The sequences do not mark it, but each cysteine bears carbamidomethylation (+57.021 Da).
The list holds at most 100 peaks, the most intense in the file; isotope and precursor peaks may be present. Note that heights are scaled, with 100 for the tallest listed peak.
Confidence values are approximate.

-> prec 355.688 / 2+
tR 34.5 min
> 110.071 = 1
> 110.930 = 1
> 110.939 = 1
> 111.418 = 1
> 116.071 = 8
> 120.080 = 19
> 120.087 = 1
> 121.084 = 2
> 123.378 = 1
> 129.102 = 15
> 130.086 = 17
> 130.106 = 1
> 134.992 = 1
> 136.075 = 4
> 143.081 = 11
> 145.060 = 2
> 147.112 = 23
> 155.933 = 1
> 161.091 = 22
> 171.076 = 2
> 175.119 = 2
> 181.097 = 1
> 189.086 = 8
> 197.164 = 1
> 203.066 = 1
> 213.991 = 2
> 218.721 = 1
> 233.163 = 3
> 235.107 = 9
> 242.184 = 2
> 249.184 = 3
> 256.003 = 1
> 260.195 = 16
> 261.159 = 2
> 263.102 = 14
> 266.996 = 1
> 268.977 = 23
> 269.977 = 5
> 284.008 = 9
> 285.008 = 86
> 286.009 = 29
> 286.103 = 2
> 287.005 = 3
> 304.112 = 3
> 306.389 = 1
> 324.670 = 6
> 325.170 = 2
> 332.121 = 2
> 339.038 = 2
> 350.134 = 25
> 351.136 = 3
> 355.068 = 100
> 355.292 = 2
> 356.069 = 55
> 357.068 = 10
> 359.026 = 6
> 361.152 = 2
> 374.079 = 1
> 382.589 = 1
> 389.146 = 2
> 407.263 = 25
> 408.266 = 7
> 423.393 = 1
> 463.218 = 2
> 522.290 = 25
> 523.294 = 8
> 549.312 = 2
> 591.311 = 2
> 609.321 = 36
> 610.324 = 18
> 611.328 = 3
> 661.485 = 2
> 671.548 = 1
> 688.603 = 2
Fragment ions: 147.112: y1 +K; 260.195: y2 +L; 407.263: y3 +F; 522.290: y4 +D; 609.321: y5 +S; 189.086: b2 +TS; 304.112: b3 +D; 129.102: y1-H2O; 130.086: y1-NH3; 242.184: y2-H2O; 591.311: y5-H2O; 171.076: b2-H2O; 286.103: b3-H2O; 161.091: a2; 203.066: int. SD; 233.163: int. FL-CO; 235.107: int. DF-CO; 261.159: int. FL; 263.102: int. DF; 332.121: int. SDF-H2O; 350.134: int. SDF; 463.218: int. SDFL; 120.080: imm. F; 121.084: imm. F 13C; 130.106: y1-H2O 13C; 351.136: int. SDF 13C; 408.266: y3 13C; 523.294: y4 13C; 610.324: y5 13C; 611.328: y5 13C2
Plausible peptides:
- TSDFLK | 99%
Modified residues: none | Molecular formula: C32H51N7O11 | Intensity explained: 44% | Stretches of unproven order: none

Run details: This one is from Homo sapiens. The experiment used HCD for fragmentation.